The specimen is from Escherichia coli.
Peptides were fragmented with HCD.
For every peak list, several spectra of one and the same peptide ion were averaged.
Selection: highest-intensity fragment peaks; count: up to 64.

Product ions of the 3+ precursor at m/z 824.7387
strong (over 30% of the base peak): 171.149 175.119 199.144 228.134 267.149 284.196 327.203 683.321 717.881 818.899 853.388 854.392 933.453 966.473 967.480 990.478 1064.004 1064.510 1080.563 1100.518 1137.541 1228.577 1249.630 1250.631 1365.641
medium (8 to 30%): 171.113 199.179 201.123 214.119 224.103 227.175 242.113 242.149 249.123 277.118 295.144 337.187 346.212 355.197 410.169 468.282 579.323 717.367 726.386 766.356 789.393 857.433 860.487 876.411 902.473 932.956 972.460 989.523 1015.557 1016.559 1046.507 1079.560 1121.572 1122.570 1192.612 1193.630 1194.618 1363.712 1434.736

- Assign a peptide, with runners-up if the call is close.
  VVFFDLDGTLHQQDMFGSFLR - 0.99

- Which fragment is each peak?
    175.119 y1
  579.323 y5
  726.386 y6
  857.433 y7
  972.460 y8
  1100.518 y9
  1228.577 y10
  1365.641 y11
  683.321 y11 2+
  818.899 y14 2+
  876.411 y15 2+
  932.956 y16 2+
  1064.004 y18 2+
  1137.541 y19 2+
  199.144 b2
  346.212 b3
  171.149 a2
  410.169 int(FFD)
  933.453 y16 2+ M+1
  1064.510 y18 2+ M+1

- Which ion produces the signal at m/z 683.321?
  The ion y11 2+ gives the peak at m/z 683.321; it corresponds to the last 11 residues (HQQDMFGSFLR), charge 2+.

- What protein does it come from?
  Phosphatidylglycerophosphatase C (pgpC, P0AD42), residues 8 to 28.